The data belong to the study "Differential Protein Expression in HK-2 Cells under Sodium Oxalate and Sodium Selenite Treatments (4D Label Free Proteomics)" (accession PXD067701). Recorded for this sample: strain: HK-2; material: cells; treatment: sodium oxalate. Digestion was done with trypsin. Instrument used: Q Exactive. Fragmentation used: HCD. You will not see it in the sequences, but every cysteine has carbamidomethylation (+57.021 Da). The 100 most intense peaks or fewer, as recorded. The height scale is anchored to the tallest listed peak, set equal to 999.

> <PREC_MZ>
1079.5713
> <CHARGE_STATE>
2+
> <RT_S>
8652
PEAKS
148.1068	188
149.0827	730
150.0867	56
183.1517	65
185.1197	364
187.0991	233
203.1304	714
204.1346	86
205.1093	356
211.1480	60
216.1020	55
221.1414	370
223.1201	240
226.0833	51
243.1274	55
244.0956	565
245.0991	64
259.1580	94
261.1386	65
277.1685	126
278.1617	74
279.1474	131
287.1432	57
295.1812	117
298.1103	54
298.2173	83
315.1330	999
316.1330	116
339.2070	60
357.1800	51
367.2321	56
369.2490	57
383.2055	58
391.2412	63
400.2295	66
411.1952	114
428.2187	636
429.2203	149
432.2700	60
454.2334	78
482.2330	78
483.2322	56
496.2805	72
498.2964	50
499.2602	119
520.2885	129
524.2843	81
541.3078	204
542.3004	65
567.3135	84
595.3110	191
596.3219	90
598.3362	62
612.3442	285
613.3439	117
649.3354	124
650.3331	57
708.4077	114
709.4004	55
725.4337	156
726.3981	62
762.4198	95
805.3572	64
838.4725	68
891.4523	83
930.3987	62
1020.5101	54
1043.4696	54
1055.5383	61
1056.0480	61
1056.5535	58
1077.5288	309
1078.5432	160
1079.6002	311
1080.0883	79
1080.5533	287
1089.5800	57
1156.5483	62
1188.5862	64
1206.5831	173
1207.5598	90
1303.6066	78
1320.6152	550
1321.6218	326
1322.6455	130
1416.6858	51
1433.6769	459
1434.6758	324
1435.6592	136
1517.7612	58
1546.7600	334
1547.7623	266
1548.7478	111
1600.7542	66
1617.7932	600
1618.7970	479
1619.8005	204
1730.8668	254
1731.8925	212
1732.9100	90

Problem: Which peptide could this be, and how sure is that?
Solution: NEALIALLNEGEELEELMK
Chance of being right: 99%

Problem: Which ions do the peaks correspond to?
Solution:
mz,ion
216.1020,a2
226.0833,b2-H2O
244.0956,b2
245.0991,b2 isotope
278.1617,y2
287.1432,a3
298.1103,b3-NH3
298.2173,internal-ALI
315.1330,b3
316.1330,b3 isotope
357.1800,internal-LNE
391.2412,y3
411.1952,b4-NH3
428.2187,b4
429.2203,b4 isotope
520.2885,y4
524.2843,b5-NH3
541.3078,b5
595.3110,b6-NH3
612.3442,b6
613.3439,b6 isotope
649.3354,y5
650.3331,y5 isotope
708.4077,b7-NH3
725.4337,b7
762.4198,y6
891.4523,y7
1020.5101,y8
1077.5288,y9
1206.5831,y10
1303.6066,y11-NH3
1320.6152,y11
1321.6218,y11 isotope
1416.6858,y12-NH3
1433.6769,y12
1434.6758,y12 isotope
1546.7600,y13
1547.7623,y13 isotope
1600.7542,y14-NH3
1617.7932,y14
1618.7970,y14 isotope
1619.8005,y14 2nd isotope
1730.8668,y15

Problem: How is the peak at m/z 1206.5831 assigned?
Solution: m/z 1206.5831 is identified as y10, representing the last 10 residues (EGEELEELMK), charge 1+.